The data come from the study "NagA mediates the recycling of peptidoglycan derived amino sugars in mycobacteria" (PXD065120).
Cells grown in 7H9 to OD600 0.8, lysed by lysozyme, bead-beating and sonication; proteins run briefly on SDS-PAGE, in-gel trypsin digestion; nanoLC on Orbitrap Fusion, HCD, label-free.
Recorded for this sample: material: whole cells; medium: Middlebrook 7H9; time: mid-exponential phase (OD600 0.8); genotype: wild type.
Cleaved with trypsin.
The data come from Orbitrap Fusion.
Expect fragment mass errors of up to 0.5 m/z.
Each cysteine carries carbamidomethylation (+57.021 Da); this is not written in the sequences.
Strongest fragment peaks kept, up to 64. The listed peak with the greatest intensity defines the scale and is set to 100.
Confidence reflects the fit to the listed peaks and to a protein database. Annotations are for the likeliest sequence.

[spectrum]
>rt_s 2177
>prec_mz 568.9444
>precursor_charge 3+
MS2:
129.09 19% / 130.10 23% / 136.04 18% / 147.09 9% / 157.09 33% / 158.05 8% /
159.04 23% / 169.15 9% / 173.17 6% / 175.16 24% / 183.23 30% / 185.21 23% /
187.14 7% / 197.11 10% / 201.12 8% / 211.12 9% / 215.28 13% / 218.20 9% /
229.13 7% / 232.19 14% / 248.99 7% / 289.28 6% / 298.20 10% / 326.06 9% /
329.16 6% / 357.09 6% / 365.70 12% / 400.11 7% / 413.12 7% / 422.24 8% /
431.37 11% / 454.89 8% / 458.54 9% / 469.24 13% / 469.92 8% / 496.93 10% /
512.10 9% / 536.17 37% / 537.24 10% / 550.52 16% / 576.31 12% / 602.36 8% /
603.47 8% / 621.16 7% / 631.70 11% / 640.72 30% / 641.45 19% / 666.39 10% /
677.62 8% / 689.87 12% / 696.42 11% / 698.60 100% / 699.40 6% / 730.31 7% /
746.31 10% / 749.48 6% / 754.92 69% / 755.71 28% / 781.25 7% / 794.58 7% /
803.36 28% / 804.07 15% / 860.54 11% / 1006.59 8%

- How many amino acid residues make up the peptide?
  14 residues long.

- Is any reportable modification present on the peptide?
  No.

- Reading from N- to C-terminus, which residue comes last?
  That is arginine (R).

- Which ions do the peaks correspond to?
  175.16 → y1
666.39 → y5
781.25 → y6
469.24 → y7^2
640.72 → y10^2
698.60 → y11^2
754.92 → y12^2
803.36 → y13^2
536.17 → y13^3
197.11 → b2
157.09 → y1-18
794.58 → y13-18^2
169.15 → a2
136.04 → imm Y

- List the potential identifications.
  VPIDEVDRDEAQYR
P(correct): 99%
Alternatives: none close

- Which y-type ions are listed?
  y1, y5, y6, y7, y10, y11, y12 and y13.

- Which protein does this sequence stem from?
  Putative ESX-1 scaffolding and assembly protein SaeA (saeA, A0QNH4), residues 281 to 294.

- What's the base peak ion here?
  The peak at m/z 698.60 comes from y11^2, that is, the last 11 residues (DEVDRDEAQYR), charge 2+.